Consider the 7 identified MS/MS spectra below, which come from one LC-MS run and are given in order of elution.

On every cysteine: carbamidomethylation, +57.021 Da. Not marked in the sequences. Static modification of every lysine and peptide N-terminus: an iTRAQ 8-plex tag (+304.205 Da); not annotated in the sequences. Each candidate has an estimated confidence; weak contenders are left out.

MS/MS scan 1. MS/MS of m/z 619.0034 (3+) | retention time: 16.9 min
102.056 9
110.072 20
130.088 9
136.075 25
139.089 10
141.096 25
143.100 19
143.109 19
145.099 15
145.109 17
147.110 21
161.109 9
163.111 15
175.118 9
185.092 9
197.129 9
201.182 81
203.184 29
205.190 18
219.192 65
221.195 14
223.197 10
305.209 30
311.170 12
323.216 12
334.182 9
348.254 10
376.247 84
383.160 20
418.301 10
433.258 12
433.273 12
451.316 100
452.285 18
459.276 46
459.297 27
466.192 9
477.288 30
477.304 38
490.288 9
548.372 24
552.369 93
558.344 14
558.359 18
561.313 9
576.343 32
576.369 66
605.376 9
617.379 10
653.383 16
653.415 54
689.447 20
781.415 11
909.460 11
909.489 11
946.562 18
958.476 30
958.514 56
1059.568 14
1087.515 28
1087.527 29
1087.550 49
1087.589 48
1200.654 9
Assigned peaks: 451.32 = y1; 452.29 = b1; 548.37 = y2; 781.42 = b4; 909.46 = b5; 946.56 = y6
Leading candidate: FSNQQPPFGPK (prob. 0.90)

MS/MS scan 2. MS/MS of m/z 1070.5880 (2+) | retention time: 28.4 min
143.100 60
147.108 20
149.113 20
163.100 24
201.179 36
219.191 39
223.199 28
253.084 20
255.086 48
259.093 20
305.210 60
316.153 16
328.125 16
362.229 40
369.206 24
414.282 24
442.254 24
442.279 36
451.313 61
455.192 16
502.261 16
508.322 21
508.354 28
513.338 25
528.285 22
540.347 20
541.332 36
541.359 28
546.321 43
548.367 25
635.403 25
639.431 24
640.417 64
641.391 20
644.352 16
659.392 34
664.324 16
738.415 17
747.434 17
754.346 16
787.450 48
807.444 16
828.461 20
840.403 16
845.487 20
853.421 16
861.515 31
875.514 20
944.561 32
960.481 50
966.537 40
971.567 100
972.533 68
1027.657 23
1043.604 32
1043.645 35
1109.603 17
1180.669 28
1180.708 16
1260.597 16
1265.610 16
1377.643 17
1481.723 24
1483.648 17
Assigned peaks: 305.21 = cleaved tag; 362.23 = b1; 451.31 = y1; 546.32 = b3; 641.39 = b4-H2O; 659.39 = b4; 738.42 = y4; 845.49 = b5; 1109.60 = y7; 1481.72 = y10
Leading candidate: GPSIWDAFSHTEGK (prob. 0.90)

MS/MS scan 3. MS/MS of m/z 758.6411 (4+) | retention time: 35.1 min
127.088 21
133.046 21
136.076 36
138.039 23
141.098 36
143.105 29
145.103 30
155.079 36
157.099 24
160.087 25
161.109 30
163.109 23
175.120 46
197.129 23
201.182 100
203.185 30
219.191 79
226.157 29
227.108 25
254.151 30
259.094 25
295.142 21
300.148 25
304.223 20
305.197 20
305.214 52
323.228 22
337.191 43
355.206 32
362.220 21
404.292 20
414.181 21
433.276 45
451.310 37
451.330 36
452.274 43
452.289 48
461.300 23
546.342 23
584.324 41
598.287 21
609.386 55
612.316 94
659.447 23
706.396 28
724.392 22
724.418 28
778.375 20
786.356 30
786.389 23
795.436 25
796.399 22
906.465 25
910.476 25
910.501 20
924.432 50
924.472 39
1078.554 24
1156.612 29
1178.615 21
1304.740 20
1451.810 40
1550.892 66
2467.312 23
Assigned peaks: 254.15 = internal-PGV; 305.20 = y3++; 305.21 = cleaved tag; 451.31 = y1; 452.27 = b1; 584.32 = a2; 609.39 = y3; 612.32 = b2; 706.40 = y4-H2O; 724.42 = y4; 778.38 = b4-H2O; 795.44 = y5; 796.40 = b4; 910.48 = y6; 924.47 = b5; 1156.61 = y8
Leading candidate: FCPSQPGVICAPVGTFVDADGTK (prob. 0.90)

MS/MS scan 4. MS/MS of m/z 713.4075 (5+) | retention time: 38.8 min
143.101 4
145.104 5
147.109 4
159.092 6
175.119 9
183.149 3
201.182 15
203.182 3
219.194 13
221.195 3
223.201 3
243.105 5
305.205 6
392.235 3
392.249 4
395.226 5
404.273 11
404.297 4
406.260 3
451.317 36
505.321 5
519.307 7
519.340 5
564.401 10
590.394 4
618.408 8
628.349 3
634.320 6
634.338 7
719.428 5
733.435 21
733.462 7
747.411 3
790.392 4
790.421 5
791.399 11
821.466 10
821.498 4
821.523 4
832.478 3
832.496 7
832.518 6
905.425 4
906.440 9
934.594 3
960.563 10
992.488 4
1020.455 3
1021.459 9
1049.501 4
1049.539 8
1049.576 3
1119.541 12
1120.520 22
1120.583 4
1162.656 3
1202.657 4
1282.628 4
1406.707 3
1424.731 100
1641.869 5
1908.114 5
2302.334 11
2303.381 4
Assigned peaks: 406.26 = b1; 451.32 = y1; 519.34 = b2; 564.40 = y2; 719.43 = b4; 1049.54 = b7; 1908.11 = y14; 2302.33 = y18
Leading candidate: TLAENSELVPPLSPGQEIIRPIENPIK (prob. 0.90)

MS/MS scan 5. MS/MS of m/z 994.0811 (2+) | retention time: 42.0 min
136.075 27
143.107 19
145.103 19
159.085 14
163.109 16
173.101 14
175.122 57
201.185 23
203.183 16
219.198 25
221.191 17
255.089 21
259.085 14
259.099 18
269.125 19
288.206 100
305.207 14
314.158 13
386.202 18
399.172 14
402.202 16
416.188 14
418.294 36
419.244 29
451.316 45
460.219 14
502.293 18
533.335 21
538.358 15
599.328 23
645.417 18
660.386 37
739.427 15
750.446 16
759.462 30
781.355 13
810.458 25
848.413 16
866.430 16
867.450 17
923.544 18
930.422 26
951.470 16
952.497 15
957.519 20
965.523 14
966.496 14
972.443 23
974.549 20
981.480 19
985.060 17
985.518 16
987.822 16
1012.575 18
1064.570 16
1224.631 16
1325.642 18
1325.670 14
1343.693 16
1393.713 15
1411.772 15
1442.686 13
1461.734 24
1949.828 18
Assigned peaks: 136.08 = immonium Y; 175.12 = y1; 418.29 = b1; 739.43 = b4; 810.46 = b5; 923.54 = b6; 985.06 = p-H2O++; 1064.57 = y10; 1411.77 = y13
Leading candidate: LGTYALIGLPSSYATR (prob. 0.90)

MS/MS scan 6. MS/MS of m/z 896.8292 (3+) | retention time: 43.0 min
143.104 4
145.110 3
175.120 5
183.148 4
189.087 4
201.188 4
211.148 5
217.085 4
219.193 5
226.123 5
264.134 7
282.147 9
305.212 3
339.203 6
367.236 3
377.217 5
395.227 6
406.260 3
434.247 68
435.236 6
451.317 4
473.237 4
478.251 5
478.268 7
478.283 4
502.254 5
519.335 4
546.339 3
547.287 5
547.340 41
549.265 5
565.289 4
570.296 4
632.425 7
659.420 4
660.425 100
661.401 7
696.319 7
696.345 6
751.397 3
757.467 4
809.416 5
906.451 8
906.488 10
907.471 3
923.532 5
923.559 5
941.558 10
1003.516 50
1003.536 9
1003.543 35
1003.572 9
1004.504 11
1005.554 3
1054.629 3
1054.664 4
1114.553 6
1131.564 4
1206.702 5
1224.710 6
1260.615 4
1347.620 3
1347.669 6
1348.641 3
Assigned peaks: 175.12 = y1; 189.09 = internal-TS; 305.21 = cleaved tag; 377.22 = y3; 395.23 = internal-LPPS; 406.26 = a1; 434.25 = b1; 473.24 = internal-PLFD; 502.25 = y9++; 519.34 = a2; 547.34 = b2; 549.27 = y5; 632.43 = a3; 660.43 = b3; 696.32 = y6; 757.47 = b4; 809.42 = y7; 906.45 = y8; 923.56 = b6-H2O; 941.56 = b6; 1003.52 = y9; 1054.63 = b7; 1114.55 = y10-NH3; 1131.56 = y10; 1224.71 = b9-H2O; 1260.62 = y11; 1347.67 = y12
Leading candidate: EILPPSLTSVSEQPPLFDGTTR (prob. 0.99)

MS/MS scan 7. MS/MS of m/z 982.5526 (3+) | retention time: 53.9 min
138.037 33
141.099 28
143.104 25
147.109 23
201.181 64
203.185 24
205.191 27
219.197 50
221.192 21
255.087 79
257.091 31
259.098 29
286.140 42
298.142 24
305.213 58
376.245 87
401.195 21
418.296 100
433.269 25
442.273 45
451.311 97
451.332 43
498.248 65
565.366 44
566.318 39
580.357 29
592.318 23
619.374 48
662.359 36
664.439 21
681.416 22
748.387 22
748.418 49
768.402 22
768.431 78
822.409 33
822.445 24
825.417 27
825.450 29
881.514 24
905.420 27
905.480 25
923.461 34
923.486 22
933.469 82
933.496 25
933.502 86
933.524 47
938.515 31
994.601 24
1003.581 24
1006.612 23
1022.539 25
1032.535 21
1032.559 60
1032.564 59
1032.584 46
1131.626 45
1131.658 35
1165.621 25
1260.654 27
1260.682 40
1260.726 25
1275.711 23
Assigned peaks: 286.14 = internal-VEG; 305.21 = cleaved tag; 376.25 = b1; 433.27 = b2; 451.31 = y1; 580.36 = y2; 619.37 = b4; 681.42 = y3; 748.42 = b5; 768.43 = y4; 881.51 = y5; 933.50 = b7; 994.60 = y6; 1032.56 = b8; 1131.63 = b9; 1260.68 = b10
Leading candidate: AGSVEGQVVEMGLTTTSLLSTEK (prob. 0.99)

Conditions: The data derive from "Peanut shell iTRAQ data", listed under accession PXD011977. Sample source (organism): Arachis hypogaea. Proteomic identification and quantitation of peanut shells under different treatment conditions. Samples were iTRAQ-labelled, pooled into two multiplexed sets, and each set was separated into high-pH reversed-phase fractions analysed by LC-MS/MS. The peptides result from digestion with trypsin. For these measurements the instrument was TripleTOF 5600.